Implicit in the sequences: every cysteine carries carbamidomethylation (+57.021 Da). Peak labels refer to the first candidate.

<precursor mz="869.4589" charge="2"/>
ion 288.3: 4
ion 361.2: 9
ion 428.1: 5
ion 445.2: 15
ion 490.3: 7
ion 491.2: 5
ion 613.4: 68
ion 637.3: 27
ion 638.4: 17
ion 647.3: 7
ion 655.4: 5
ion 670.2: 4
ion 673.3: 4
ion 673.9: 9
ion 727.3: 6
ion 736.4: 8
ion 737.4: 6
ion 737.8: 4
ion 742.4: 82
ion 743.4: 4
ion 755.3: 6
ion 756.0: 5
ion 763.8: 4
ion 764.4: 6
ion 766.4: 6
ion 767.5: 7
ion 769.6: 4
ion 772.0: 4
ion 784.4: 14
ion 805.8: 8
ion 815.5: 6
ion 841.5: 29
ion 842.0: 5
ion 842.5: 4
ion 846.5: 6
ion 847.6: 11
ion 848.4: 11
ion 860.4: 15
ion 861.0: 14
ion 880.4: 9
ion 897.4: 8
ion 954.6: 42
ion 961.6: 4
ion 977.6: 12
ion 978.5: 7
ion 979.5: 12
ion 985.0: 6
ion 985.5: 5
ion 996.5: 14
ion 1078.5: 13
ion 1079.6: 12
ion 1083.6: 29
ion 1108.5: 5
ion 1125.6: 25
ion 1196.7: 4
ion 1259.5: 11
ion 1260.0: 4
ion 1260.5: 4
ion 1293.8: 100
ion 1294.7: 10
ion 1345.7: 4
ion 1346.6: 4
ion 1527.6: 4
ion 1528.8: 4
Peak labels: 288.3 is y2, 428.1 is b4-NH3, 445.2 is b4, 613.4 is y5, 637.3 is b6-H2O, 655.4 is b6, 727.3 is y12²⁺, 742.4 is y6, 743.4 is y6+i, 756.0 is y13²⁺, 766.4 is b7-H2O, 784.4 is b7, 841.5 is y7, 860.4 is precursor-H2O²⁺, 880.4 is b8-NH3, 897.4 is b8, 954.6 is y8, 979.5 is b9-NH3, 996.5 is b9, 1083.6 is y9, 1108.5 is b10-NH3, 1125.6 is b10, 1196.7 is y10, 1293.8 is y11, 1294.7 is y11+i
Putative IDs: {"INGCPIELVEPEVLR": 0.99}
Modified residues: only the fixed ones
Calculated mass: 1736.9131 Da
Mass error: -5.7 ppm
Backbone bonds with an ion: 10 of 14
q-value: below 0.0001
Neutral mass: 1736.903 Da
Order not fixed by the main ion series: I1-N2, P11-V13, L14-R15

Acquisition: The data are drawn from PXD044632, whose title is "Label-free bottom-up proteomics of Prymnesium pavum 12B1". Source organism: Prymnesium parvum. The sample: strain: 12B1; material: lyophilized cell pellet; extract: tryptic peptides (urea/SDS lysate). Proteolysis was carried out with trypsin. Tandem mass spectra were obtained on Orbitrap Fusion by means of CID fragmentation. Expect fragment mass errors of up to 0.5 m/z.